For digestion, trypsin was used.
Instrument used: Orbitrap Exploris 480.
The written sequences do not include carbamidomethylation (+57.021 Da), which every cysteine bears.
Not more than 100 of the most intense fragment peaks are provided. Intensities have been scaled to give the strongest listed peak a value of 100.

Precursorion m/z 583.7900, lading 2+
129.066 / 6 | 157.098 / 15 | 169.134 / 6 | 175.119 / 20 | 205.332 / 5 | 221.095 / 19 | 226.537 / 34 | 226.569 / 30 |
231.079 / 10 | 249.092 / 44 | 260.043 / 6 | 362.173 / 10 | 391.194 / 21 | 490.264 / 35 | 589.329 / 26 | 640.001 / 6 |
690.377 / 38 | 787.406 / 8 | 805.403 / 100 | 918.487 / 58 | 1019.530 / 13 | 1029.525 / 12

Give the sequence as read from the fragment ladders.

Precursor neutral mass is 1165.565 Da (m/z 583.7900, charge state 2+).

Start at 19.018 (water plus a proton) and follow the y series from the C-terminus:
y1 175.119: +156.101 = R
y3 391.194: +216.075 = a mass that would fit D + T, or E + S
y4 490.264: +99.070 = V
y5 589.329: +99.065 = V
y6 690.377: +101.048 = T
y7 805.403: +115.026 = D
y8 918.487: +113.084 = L/I
y9 1019.530: +101.043 = T
What is left from the last y ion to MH+: 147.04 = M(+15.99)

Here is the b series, read from the N-terminus and starting from a proton (1.007):
b2 249.092: +248.085 = a mass that would fit M(+15.99) + T
b3 362.173: +113.081 = L/I

Sequence with mass gaps: M(ox)TLDTVV[216.075 Da]R. Leu and Ile weigh the same, so both are written L.

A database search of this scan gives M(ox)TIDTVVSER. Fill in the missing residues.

216.075: SE, 216.075 by calculation
Total: 1165.565 Da calculated, 1165.565 Da from the precursor.

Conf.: firm
Fragment matches:
175.119,y1
221.095,a2
231.079,b2-H2O
249.092,b2
362.173,b3
391.194,y3
490.264,y4
589.329,y5
690.377,y6
787.406,y7-H2O
805.403,y7
918.487,y8
1019.530,y9